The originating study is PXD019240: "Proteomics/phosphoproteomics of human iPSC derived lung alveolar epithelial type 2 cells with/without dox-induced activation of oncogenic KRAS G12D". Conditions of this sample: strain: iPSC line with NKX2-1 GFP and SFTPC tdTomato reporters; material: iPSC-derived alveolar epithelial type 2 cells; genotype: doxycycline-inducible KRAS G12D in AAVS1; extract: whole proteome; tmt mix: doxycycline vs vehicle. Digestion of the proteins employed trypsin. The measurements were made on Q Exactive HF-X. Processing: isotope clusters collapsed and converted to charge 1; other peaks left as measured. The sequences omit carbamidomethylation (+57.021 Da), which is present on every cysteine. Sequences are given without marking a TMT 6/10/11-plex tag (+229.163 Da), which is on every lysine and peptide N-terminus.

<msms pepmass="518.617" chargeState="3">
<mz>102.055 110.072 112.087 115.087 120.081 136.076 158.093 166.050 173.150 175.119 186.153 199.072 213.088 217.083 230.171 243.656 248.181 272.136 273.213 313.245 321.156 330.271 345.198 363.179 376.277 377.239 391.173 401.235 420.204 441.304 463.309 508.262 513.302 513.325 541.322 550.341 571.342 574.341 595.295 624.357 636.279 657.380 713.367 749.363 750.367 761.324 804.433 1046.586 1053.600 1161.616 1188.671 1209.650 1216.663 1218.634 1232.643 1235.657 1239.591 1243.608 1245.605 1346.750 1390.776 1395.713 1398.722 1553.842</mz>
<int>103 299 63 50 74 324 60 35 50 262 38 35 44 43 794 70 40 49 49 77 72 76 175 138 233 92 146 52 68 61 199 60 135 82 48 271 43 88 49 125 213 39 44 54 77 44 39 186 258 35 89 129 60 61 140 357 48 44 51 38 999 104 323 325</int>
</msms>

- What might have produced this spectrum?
  DYSTKYRY (confidence 99%)

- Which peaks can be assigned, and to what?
  1046.586 -> y6; 1209.650 -> y7; 345.198 -> b1; 508.262 -> b2; 595.295 -> b3; 1053.600 -> b5; 1216.663 -> b6; 321.156 -> y2-NH3; 1188.671 -> a6; 1553.842 -> precursor; 112.087 -> Imm-R-NH3; 136.076 -> Imm-Y; 230.171 -> intact tag

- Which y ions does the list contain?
  y6 and y7.